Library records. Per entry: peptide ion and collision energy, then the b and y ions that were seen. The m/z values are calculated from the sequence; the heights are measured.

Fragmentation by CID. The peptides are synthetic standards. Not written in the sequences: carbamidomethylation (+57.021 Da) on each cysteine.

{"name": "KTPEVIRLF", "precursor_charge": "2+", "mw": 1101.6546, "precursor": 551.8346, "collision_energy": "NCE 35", "masses": [873.519, 437.263, 487.787, 974.567, 230.150, 647.424, 469.295, 776.466, 435.271, 412.753, 456.245, 166.086], "heights": [1000, 670, 380, 180, 120, 120, 90, 60, 40, 20, 20, 10], "ion": ["y7", "y7^2", "y8^2", "y8", "b2", "y5", "b8^2", "y6", "y3", "b7^2", "b4", "y1"]}

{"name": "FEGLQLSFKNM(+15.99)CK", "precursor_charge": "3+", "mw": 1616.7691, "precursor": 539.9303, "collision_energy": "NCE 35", "masses": [671.336, 277.118, 736.339, 642.826, 586.284, 465.712, 334.140, 522.254, 568.222, 447.224], "heights": [1000, 525, 450, 125, 100, 75, 50, 50, 50, 25], "ion": ["y11^2", "b2", "b12^2", "y10^2", "y9^2", "y7^2", "b3", "y8^2", "y4", "b4"]}

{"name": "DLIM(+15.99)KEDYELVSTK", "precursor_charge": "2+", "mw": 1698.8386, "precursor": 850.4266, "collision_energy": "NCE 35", "masses": [1083.520, 792.913, 679.829, 1211.615, 335.193, 736.371, 954.478, 839.451, 547.345, 1365.661, 1358.651, 434.261, 746.375, 676.388, 342.202, 1153.508, 861.402, 1024.466, 1266.592, 489.238, 606.311, 683.334, 577.258, 617.333, 633.800, 726.850, 431.205, 777.374, 1452.693, 248.160, 1471.735, 512.736, 1553.740, 420.229, 477.743, 542.264], "heights": [1000, 890, 880, 670, 560, 530, 470, 350, 310, 300, 270, 250, 220, 200, 190, 180, 160, 160, 140, 130, 120, 100, 90, 80, 80, 80, 70, 60, 60, 40, 40, 30, 30, 20, 10, 10], "ion": ["y9", "y13^2", "y11^2", "y10", "y3", "y12^2", "y8", "y7", "y5", "b11", "y11", "y4", "b6", "y6", "b3", "b9", "b7", "b8", "b10", "b4", "y10^2", "b11^2", "b9^2", "b5", "b10^2", "b12^2", "b7^2", "b13^2", "b12", "y2", "y12", "b8^2", "b13", "y7^2", "y8^2", "y9^2"]}

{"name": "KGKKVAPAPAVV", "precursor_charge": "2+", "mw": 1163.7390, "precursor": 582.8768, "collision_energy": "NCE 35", "masses": [524.337, 780.509, 474.803, 385.245, 612.419, 553.334, 518.829, 541.382, 624.372, 1036.651, 390.758, 948.599, 217.155, 851.535], "heights": [1000, 140, 120, 80, 50, 40, 30, 30, 30, 30, 20, 20, 10, 10], "ion": ["b11^2", "b8", "b10^2", "y4", "b6", "y6", "y11^2", "b5", "y7", "y11", "b8^2", "b10", "y2", "y9"]}

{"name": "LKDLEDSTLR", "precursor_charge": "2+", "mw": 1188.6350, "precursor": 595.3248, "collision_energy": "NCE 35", "masses": [948.463, 538.783, 476.283, 720.352, 833.436, 714.367, 242.186, 357.213, 470.297, 1015.531, 389.251, 417.222, 591.310, 902.447, 175.119, 288.203], "heights": [1000, 350, 300, 270, 250, 120, 110, 90, 50, 30, 20, 20, 20, 20, 10, 10], "ion": ["y8", "y9^2", "y4", "y6", "y7", "b6", "b2", "b3", "b4", "b9", "y3", "y7^2", "y5", "b8", "y1", "y2"]}